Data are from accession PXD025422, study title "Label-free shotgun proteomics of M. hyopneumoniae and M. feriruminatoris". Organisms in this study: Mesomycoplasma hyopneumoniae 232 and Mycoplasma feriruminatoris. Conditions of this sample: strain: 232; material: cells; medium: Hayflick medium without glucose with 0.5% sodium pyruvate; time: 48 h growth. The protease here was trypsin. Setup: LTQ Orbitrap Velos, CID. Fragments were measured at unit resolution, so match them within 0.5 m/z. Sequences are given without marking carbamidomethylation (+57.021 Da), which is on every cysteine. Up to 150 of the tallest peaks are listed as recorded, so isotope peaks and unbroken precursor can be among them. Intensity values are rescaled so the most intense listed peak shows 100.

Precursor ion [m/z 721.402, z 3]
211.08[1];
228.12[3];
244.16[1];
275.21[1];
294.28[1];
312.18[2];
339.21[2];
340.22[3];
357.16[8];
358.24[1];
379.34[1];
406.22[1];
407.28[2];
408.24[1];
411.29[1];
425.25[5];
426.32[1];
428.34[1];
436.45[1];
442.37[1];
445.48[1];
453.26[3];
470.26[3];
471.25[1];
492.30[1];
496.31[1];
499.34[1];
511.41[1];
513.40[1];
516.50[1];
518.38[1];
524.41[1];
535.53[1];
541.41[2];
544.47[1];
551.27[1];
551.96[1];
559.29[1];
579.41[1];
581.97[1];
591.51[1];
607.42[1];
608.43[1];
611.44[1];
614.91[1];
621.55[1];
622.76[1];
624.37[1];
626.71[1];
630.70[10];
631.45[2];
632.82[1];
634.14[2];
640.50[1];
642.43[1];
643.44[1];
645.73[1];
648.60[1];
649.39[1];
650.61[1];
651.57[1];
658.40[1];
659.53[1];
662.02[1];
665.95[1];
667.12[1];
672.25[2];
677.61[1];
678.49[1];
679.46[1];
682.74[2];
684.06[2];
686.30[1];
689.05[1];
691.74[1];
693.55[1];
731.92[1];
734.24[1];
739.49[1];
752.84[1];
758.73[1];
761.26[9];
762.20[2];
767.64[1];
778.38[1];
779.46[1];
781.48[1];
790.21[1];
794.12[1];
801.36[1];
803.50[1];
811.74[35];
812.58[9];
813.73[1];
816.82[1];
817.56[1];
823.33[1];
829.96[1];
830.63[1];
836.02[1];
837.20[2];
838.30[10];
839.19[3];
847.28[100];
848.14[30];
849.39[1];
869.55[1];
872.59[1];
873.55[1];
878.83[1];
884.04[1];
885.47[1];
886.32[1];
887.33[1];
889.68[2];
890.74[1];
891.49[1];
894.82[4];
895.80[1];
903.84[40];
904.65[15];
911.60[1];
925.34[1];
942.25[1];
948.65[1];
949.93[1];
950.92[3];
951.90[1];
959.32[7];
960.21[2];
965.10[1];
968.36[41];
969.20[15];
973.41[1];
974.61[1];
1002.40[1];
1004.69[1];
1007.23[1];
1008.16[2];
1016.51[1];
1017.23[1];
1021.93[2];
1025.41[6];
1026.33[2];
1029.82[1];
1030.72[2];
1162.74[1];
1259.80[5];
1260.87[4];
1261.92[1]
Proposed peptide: LNEIATNFPSADQIIFLKK
ID confidence: confident, 99%
Other contenders: nothing close
Elemental formula: C100H160N24O29 | Bonds covered: 7 of 18 | Organism: Mesomycoplasma hyopneumoniae
Peak labels: b2 = 228.12 | b3-H2O = 339.21 | b3-NH3 = 340.22 | b3 = 357.16 | b3 M+1 = 358.24 | b4-NH3 = 453.26 | b4 = 470.26 | b4 M+1 = 471.25 | y11 2+ = 630.70 | y13 2+ = 761.26 | y14 2+ = 811.74 | y15-H2O 2+ or y15-NH3 2+ = 838.30 | y15 2+ = 847.28 | y7 = 889.68 | y7 M+1 = 890.74 | y16 2+ = 903.84 | y17 2+ = 968.36 | y11 = 1259.80 | y11 M+1 = 1260.87